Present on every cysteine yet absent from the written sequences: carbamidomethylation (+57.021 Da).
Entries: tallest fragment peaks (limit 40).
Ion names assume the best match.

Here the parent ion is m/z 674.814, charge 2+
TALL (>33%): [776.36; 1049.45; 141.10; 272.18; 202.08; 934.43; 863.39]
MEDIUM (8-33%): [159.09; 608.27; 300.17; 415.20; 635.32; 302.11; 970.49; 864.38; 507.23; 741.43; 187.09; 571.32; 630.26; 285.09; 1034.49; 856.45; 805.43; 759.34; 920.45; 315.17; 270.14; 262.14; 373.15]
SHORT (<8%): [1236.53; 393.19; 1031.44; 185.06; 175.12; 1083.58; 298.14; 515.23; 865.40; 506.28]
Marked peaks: 159.09 [imm W], 262.14 [y2], 270.14 [int PAT], 272.18 [a2], 300.17 [b2], 302.11 [int WD], 415.20 [b3], 507.23 [y4], 515.23 [int PATNM], 608.27 [y5], 630.26 [int PATNMD], 759.34 [y7-NH3], 776.36 [y7], 863.39 [y8], 934.43 [y9], 1031.44 [y10-H2O], 1049.45 [y10]
Leading candidate: IWDASPATNMDK
ID confidence: near certain
Formula: C58H89N15O20S; Calculated mass: 1347.6129 Da; Protein's organism: Bdellovibrio bacteriovorus; Stretches of unproven order: I1-W2, P6-A7, N9-M10, D11-K12

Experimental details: Experimental condition: organism: Bdellovibrio bacteriovorus; material: cells; extract: whole cell extract; method: Q Exactive, HCD, 120 min gradient. Protease: trypsin. Fragmentation = HCD.